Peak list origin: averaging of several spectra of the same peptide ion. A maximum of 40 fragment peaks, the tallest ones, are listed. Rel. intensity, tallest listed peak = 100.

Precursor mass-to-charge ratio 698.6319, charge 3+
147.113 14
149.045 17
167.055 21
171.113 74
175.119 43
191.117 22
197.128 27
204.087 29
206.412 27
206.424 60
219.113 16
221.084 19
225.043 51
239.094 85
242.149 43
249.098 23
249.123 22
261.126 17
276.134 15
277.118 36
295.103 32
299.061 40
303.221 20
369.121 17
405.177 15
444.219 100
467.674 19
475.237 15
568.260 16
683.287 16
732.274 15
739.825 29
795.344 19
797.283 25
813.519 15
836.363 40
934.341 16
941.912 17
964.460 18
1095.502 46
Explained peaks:
mz,ion
444.219,y(4)
171.113,b(2)
175.119,y(1)
242.149,b(3)
836.363,y(8)-H3PO4
739.825,y(14)-H3PO4^2
797.283,y(7)
467.674,y(8)^2
941.912,y(18)-H3PO4^2
934.341,y(8)
568.260,y(11)-H3PO4^2
683.287,y(13)-H3PO4^2
732.274,y(13)^2
405.177,internal GAFE
276.134,internal GAF
Best match: IGAFEIDDGELHGES[Phospho]PGDR
Chance of being right: 0.99
Modified residues: phosphorylation on S15; Chemical formula: C85H129N24O36P; Monoisotopic mass: 2092.8739 Da; Matched intensity: 40%; Bonds covered: 7 of 18; Species: Escherichia coli; Order not fixed by the main ion series: I1-G2, F4-I6, D7-L11, G13-S15, P16-D18

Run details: The sample was obtained from Escherichia coli. The fragmentation method was HCD.